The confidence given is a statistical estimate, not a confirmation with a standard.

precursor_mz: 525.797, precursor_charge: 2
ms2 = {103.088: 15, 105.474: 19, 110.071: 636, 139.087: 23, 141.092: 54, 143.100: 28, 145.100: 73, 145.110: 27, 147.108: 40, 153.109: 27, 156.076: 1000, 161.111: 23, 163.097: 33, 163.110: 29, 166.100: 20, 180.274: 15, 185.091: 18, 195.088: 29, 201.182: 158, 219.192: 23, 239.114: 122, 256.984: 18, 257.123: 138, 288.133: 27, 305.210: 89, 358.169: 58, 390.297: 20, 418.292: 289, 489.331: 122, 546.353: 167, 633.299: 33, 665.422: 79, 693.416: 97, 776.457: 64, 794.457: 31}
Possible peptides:
1. (+304.21)-IAGFTTH | 0.99
Modified residues: an iTRAQ 8-plex tag on the N-terminus | Backbone bonds with an ion: 6 of 6 | Measured neutral mass: 1049.579 Da | Termini: one end was not made by the enzyme | Residues the ladder does not order: none
Ion assignments:
110.07	H immonium
156.08	y1
239.11	y2-H2O
257.12	y2
305.21	cleaved tag
358.17	y3
390.30	a1
418.29	b1
489.33	b2
546.35	b3
633.30	y6
665.42	a4
693.42	b4
776.46	b5-H2O
794.46	b5

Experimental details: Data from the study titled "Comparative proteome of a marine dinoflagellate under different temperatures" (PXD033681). This sample is of Prorocentrum donghaiense origin. Sample details: material: cells; medium: K medium in filtered seawater (30 psu); itraq mix: 19, 22, 25 and 28 °C, two biological replicates each. Digestion of the proteins employed trypsin. The instrument in this experiment was Q Exactive; ions were fragmented by HCD.